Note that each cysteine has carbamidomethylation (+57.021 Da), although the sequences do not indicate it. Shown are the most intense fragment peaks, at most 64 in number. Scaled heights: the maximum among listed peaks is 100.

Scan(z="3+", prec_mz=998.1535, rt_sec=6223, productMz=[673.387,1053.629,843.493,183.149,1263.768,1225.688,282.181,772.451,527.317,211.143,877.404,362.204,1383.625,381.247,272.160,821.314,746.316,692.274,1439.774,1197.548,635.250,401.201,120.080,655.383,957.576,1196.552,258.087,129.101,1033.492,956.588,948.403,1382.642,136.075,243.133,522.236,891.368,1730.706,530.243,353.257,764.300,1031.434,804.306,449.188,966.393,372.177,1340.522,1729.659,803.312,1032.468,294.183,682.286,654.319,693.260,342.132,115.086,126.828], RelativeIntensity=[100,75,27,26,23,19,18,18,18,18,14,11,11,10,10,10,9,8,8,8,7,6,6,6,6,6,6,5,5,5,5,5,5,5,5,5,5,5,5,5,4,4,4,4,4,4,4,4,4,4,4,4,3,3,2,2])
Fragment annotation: y3 = 362.204, y6 = 673.387, y7 = 772.451, y8 = 843.493, y9 = 956.588, y10 = 1053.629, y10++ = 527.317, y12 = 1263.768, b3 = 272.160, b4 = 401.201, b5 = 530.243, b7 = 746.316, b9 = 966.393, b15 = 1729.659, y1-H2O = 129.101, y6-H2O = 655.383, b8-H2O = 891.368, b9-H2O = 948.403, internal-PL-CO = 183.149, internal-PL = 211.143, internal-LE = 243.133, internal-PLA = 282.181, internal-LEE = 372.177, internal-PLAV = 381.247, internal-GPFM(ox) = 449.188, internal-PFM(ox)QD = 635.250, F immonium = 120.080, Y immonium = 136.075
Suggested sequence: SALEETDYGPFM(ox)QDEPLPLAVPTLSQK
Confidence in the match: 0.90
Modifications: oxidation on M12
Formula: C133H206N30O46S
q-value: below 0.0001

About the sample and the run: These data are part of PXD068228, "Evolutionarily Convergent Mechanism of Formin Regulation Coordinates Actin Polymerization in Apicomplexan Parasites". The origin of the sample is Toxoplasma gondii ME49. Sample details: strain: ME49; extract: in-gel tryptic digest. The proteins were cleaved with trypsin. Acquisition was done on Orbitrap Eclipse.